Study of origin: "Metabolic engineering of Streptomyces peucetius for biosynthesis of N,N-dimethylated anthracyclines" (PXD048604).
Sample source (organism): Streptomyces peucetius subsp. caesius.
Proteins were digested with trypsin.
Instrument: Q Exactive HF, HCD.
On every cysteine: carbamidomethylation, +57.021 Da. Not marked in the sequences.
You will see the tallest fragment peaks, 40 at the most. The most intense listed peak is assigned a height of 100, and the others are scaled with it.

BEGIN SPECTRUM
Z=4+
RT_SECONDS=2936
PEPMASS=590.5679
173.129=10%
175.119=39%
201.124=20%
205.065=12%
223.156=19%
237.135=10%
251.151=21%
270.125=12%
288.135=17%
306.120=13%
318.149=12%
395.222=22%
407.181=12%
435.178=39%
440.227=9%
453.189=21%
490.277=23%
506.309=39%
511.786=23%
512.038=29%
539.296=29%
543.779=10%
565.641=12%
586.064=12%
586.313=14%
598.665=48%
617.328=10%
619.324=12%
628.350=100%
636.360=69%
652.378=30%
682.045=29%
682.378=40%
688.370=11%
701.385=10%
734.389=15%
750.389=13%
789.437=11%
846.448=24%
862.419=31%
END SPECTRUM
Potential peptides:
1. EWHLVARPN[+0.9840]GVPRPQDFALR (strong, 90%)
Modified residues: deamidation on N9 | Elemental formula: C107H163N33O28 | Share of listed intensity explained: 67% | Bonds covered: 9 of 19 | From protein: NADP-dependent oxidoreductase (OGH68_33950, A0ABY6IG38) | Protein positions: 10-29 | Taxon: Streptomyces peucetius | Stretches of unproven order: E1-W2, A6-R7, P8-N9, G10-R13, P14-D16, F17-L19
Matched peaks: 175.119 y1 | 223.156 internal HL-CO | 251.151 internal HL | 288.135 a2 | 435.178 b3-H2O | 440.227 internal ARPN[+0.9840] | 453.189 b3 | 506.309 y4 | 511.786 y18^4 | 512.038 y18^4 13C | 543.779 b9-H2O^2 | 565.641 y15^3 | 586.064 p-H2O^4 | 586.313 p-NH3^4 | 598.665 y16^3 | 628.350 y11^2 | 636.360 y17^3 | 682.045 y18^3 | 682.378 y18^3 13C | 734.389 y13^2 | 846.448 y7